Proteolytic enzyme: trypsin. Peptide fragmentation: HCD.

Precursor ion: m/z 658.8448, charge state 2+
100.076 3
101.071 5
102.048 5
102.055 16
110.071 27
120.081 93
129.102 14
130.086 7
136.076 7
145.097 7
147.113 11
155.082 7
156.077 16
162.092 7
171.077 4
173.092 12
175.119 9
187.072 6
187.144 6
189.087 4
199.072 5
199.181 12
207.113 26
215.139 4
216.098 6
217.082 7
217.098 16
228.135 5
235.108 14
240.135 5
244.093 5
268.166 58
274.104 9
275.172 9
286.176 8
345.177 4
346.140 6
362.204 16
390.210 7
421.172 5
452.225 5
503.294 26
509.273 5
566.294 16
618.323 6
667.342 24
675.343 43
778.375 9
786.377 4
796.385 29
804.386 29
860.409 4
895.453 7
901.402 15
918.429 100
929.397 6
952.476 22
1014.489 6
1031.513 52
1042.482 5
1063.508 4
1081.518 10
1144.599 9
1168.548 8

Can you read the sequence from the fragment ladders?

In neutral form, the 2+ precursor at m/z 658.8448 has a mass of 1315.675 Da.

y-ion ladder, read starting at the C-terminus, from H2O plus a proton (19.018):
y1 175.119: +156.101 = R
y3 390.210: +215.091 = perhaps N + T, or Q + S (order unknown)
y4 503.294: +113.084 = L/I
y5 618.323: +115.029 = D
y6 675.343: +57.020 = G
y7 804.386: +129.043 = E
y8 918.429: +114.043 = N
y9 1031.513: +113.084 = L/I
y10 1144.599: +113.086 = L/I
From the last y ion to the intact peptide (MH+): 172.08 = perhaps A + T (order unknown)

Stepping through the b ions from the N-terminus, beginning from a proton (1.007):
b2 173.092: +172.085 = perhaps A + T (order unknown)
b3 286.176: +113.084 = L/I

Combined: (172.085 Da)LLNEGDL(215.091 Da)R. These steps give only the mass of each gap. Read L as L or I.

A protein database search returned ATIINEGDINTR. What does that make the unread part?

- AT: calculated 172.085, observed 172.085
- NT: calculated 215.091, observed 215.091
Calculated mass 1315.673 Da; observed 1315.675 Da.

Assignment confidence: confident, 99%
Fragment assignments:
imm. E: 102.055
a2: 145.097
b2-H2O: 155.082
b2: 173.092
y1: 175.119
int(EG): 187.072
int(TI-CO): 187.144
int(TI): 215.139
int(NT): 216.098
int(IN): 228.135
int(NE): 244.093
b3-H2O: 268.166
b3: 286.176
y3: 390.210
y4: 503.294
y5: 618.323
y6: 675.343
y7-H2O: 786.377
b8-H2O: 796.385
y7: 804.386
y8-NH3: 901.402
y8: 918.429
y9-NH3: 1014.489
y9: 1031.513
y10: 1144.599